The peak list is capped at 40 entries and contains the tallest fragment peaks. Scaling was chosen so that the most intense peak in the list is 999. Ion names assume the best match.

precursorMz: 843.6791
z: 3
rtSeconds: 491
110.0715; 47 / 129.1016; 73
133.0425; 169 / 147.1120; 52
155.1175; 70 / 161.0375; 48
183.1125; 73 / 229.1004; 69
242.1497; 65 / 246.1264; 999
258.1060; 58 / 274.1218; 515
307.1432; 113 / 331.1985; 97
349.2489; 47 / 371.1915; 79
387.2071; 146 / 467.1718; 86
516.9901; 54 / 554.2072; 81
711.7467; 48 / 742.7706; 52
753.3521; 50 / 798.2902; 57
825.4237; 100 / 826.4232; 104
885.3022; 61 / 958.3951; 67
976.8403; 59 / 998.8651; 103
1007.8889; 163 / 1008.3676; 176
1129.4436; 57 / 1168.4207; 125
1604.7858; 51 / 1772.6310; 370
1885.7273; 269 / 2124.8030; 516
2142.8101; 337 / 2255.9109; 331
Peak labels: y1-H2O 129.1016; a1 133.0425; y1 147.1120; int. IQ 242.1497; a2 246.1264; int. QE 258.1060; b2 274.1218; y2 307.1432; int. IQE 371.1915; b3 387.2071; y3 467.1718; y4 554.2072; y12++ 742.7706; y13-NH3++ 798.2902; y7 885.3022; y16++ 1007.8889; y10 1168.4207; y14 1772.6310; y15 1885.7273; y17-H2O 2124.8030; y17 2142.8101; y18 2255.9109
Possible peptides:
1) C[+57.0215]LIQELC[+57.0215]QC[+57.0215]RPGEGNC[+57.0215]SC[+57.0215]C[+57.0215]K, confident
Calculated mass: 2528.0157 Da; Cleavages seen: 12 of 19; Observed mass: 2528.015 Da; Residues the ladder does not order: C1-L2, C7-Q8, C9-R10, P11-E13, G14-C16

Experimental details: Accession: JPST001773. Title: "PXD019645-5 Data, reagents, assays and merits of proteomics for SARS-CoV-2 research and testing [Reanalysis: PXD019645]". Deep-scale proteomes of cell line models used in SARS-CoV-2 research (Calu-3, Caco-2, ACE2-transfected A549, Vero E6) and proteome changes upon viral infection of Vero E6 cells, reanalysed here. Enzyme used for proteolysis: trypsin. Source instrument: Orbitrap Fusion Lumos.